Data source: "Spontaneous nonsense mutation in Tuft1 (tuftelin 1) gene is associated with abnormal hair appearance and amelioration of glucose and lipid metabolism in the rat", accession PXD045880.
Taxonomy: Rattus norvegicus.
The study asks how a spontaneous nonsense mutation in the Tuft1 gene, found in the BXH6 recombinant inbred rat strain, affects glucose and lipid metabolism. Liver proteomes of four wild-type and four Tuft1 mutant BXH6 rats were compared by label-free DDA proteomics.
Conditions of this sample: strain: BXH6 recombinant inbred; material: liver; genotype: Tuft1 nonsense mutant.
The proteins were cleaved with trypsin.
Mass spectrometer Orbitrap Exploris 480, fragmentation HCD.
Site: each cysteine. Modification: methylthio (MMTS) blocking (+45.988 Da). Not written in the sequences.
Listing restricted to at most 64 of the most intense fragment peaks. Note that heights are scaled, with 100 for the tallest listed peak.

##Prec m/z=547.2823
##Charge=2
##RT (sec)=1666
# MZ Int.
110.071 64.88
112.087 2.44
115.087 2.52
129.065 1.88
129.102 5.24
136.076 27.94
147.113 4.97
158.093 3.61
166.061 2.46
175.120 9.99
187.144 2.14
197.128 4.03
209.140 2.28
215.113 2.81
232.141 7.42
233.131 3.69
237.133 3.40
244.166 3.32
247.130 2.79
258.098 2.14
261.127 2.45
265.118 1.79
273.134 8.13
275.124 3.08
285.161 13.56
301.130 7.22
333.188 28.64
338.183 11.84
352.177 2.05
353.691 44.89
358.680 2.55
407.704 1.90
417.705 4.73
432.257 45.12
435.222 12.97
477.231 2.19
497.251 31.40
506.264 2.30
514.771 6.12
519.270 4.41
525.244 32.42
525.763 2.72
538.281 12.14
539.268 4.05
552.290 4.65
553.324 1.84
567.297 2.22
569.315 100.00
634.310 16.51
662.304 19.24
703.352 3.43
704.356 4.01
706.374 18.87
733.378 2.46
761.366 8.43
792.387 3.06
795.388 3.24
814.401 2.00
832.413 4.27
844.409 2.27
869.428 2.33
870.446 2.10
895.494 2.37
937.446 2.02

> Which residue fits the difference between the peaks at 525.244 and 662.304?
The observed gap, 137.060, agrees with the residue mass of histidine (H), 137.059.

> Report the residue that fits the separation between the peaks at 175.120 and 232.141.
The gap equals 57.021 and corresponds to glycine (G), which has a residue mass of 57.021.

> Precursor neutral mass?
It is 1092.550 Da, since (m/z − 1.00728) × 2 gives that value.

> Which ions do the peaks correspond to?
175.120 y1 +R | 232.141 y2 +G | 333.188 y3 +T | 432.257 y4 +V | 569.315 y5 +H | 285.161 y5²⁺ | 706.374 y6 +H | 353.691 y6²⁺ | 435.222 y7²⁺ +Y | 525.244 b4 | 662.304 b5 +H | 761.366 b6 +V | 158.093 y1-NH3 | 215.113 y2-NH3 | 552.290 y5-NH3 | 844.409 b7-H2O | 197.128 a2 | 497.251 a4 | 634.310 a5 | 733.378 a6 | 538.281 p-H2O²⁺ | 209.140 int(HV-CO) | 237.133 int(HV) | 247.130 int(HH-CO) | 273.134 int(YH-CO) | 275.124 int(HH) | 301.130 int(YH) | 338.183 int(HVT) | 110.071 imm. H | 112.087 imm. R-NH3 | 136.076 imm. Y

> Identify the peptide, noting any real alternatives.
#1 [-17.0265]-QIYHHVTGR (99%)

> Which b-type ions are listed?
b4, b5 and b6.

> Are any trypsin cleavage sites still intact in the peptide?
None were missed.

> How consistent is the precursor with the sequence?
Taking 547.2805 as the calculated m/z, the error equals +3.3 ppm.

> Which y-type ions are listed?
y1, y2, y3, y4, y5, y6 and y7.